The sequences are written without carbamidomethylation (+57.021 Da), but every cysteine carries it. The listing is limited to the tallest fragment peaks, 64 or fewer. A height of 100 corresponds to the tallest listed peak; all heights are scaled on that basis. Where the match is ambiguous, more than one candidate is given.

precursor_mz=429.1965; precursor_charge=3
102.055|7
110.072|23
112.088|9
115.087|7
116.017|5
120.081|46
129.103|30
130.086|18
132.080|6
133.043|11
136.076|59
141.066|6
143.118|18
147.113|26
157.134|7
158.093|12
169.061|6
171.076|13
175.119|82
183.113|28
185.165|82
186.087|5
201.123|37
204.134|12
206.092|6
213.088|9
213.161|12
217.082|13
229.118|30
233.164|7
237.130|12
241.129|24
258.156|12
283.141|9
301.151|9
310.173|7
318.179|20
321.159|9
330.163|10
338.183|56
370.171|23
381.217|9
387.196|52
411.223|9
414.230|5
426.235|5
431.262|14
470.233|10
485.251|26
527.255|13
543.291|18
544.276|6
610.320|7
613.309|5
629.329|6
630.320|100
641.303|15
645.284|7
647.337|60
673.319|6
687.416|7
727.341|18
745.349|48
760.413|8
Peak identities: 175.119 = y1 +R, 338.183 = y2 +Y, 485.251 = y3 +F, 645.284 = y4 +C, 258.156 = b2 +TR, 470.233 = b4 +PD, 527.255 = b5 +G, 641.303 = b6 +N, 321.159 = b6(2+), 158.093 = y1-17, 241.129 = b2-17, 613.309 = a6, 112.088 = imm R-17, 120.081 = imm F, 133.043 = imm C(cam), 136.076 = imm Y
Proposed peptide: TRPDGNCFYR, confident
Modifications: only the fixed ones
Molecular formula: C54H80N18O17S
Precursor mass error: +0.6 ppm
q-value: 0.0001
From protein: Ubiquitin thioesterase OTUB1 (Otub1, B2RYG6)
Organism: Rattus norvegicus
Precursor neutral mass: 1284.568 Da

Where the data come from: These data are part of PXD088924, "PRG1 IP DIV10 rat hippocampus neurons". The sample was sourced from Rattus norvegicus. The sample: material: primary hippocampal neurons, immunoprecipitate; time: 10 days in vitro. Digestion was done with trypsin. Mass spectrometer: Q Exactive HF-X. Multiply charged fragments may be listed at their singly charged m/z, since the data were charge-deconvoluted.